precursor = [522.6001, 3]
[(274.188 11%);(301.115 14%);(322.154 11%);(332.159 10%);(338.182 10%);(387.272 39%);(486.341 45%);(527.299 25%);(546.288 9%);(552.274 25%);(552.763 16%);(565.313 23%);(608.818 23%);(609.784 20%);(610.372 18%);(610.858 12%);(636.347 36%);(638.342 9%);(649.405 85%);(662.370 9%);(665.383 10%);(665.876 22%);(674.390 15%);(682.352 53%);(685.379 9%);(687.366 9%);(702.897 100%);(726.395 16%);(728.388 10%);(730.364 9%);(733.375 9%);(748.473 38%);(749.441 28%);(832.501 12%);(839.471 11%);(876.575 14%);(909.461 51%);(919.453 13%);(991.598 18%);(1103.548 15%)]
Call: TTFLGHC(+57.02)IANIYR (confidence 0.99)
Theoretical neutral mass: 1564.7820 Da
Intensity explained: 30%
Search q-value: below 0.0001
Protein match: Arginine--tRNA ligase (argS, Q8KRC6)
Species: Myxococcus xanthus
Precursor neutral mass: 1564.778 Da
Peak assignments: 332.159 is b3-H2O+ | 338.182 is y2+ | 552.274 is y9++ | 565.313 is y4+ | 608.818 is y10++ | 636.347 is y5+ | 682.352 is y11++ | 749.441 is y6+ | 909.461 is y7+ | 1103.548 is y9+
Further peaks fit a co-eluting peptide: YGQDLDKVYVLVR, 3+, precursor 523.29. Ions: 274.188 is y2+ | 387.272 is y3+ | 486.341 is y4+ | 649.405 is y5+ | 748.473 is y6+ | 919.453 is b8+ | 991.598 is y8+

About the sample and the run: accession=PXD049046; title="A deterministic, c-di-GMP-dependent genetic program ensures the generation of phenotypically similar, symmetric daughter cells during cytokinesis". The sample was sourced from Myxococcus xanthus. Recorded for this sample: material: cells; treatment: biotin 100 µM and cephalexin 35 µg/ml; time: 4 h; medium: 1% CTT liquid medium; extract: streptavidin enrichment of biotinylated proteins, on-bead tryptic digest. Proteins were cut into peptides with trypsin. The fragmentation method was HCD, and the measurements were made on Orbitrap Exploris 480.